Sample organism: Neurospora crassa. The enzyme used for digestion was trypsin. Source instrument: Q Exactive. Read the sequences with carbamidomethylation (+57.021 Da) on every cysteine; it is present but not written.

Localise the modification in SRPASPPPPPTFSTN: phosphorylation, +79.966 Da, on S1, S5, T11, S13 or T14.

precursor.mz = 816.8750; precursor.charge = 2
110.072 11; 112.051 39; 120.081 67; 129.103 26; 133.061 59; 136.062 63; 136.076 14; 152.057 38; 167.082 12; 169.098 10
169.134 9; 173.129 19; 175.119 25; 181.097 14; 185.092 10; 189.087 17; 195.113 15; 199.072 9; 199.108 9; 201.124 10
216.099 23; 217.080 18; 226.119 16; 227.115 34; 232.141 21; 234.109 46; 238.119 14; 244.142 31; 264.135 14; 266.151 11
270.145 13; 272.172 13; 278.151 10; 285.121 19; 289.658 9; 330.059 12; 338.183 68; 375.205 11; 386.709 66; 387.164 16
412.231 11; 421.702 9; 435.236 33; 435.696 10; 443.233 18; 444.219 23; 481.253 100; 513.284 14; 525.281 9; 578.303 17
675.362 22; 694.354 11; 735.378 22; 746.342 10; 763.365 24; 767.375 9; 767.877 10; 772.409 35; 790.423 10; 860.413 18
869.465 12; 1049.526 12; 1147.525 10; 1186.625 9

The modification is assigned to S5: SRPAS[Phospho]PPPPPTFSTN. Ion evidence (b2 at 244.142 and b4 at 412.231) fits S5, not S1. Take b7^2+ at 387.164, y7 at 763.365 and y8 at 860.413: this evidence fits S5 and not T11. b7^2+ at 387.164, y7 at 763.365 and y8 at 860.413 can be matched with the modification on S5, but not with it on S13.

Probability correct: 99%
Peak annotations:
imm(F): 120.081
y1: 133.061
internal-PA: 169.098
internal-PT-H2O: 181.097
internal-ST: 189.087
internal-PP: 195.113
internal-PT: 199.108
y2-H2O: 216.099
y2-NH3: 217.080
b2-NH3: 227.115
y2: 234.109
b2: 244.142
b7-H3PO4^2+: 338.183
b8-H3PO4^2+: 386.709
b7^2+: 387.164
b4: 412.231
b9-H3PO4^2+: 435.236
b8^2+: 435.696
internal-PPTF: 443.233
b5-H3PO4: 481.253
b6-H3PO4: 578.303
b7-H3PO4: 675.362
y7-NH3: 746.342
y7: 763.365
precursor-H3PO4^2+: 767.877
b8-H3PO4: 772.409
y8: 860.413
b9-H3PO4: 869.465
b11-H2O: 1147.525